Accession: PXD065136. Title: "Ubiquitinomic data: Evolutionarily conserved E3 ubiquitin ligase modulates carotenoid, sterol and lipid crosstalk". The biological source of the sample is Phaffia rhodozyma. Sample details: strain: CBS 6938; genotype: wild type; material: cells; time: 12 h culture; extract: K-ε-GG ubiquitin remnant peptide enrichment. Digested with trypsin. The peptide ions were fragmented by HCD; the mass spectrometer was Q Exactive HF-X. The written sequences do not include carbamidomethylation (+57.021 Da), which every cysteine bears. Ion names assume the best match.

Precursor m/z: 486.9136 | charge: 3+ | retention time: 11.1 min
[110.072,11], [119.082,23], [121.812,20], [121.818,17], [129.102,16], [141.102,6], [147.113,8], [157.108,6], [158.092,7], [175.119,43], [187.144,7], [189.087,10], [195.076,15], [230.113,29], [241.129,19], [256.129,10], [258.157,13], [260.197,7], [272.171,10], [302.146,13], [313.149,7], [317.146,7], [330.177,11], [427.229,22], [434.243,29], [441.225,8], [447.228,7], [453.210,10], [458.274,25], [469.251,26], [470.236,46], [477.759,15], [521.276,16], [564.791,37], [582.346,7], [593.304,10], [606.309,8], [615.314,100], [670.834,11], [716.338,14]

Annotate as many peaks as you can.
y1	175.12
y2	272.17
y5	582.35
y8^2+	434.24
y9^2+	477.76
y10^2+	521.28
y11^2+	564.79
y12^2+	615.31
b2	230.11
y1-18	157.11
y1-17	158.09
y12-18^2+	606.31
y13-17^2+	670.83
b3-18	313.15
TS internal	189.09
TPG internal	256.13
QTS internal	317.15

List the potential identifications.
TQTSSSPSTPGRPR (99%)

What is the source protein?
Vacuolar sorting protein VPS45 (A0A0F7SJV5), residues 399 to 412.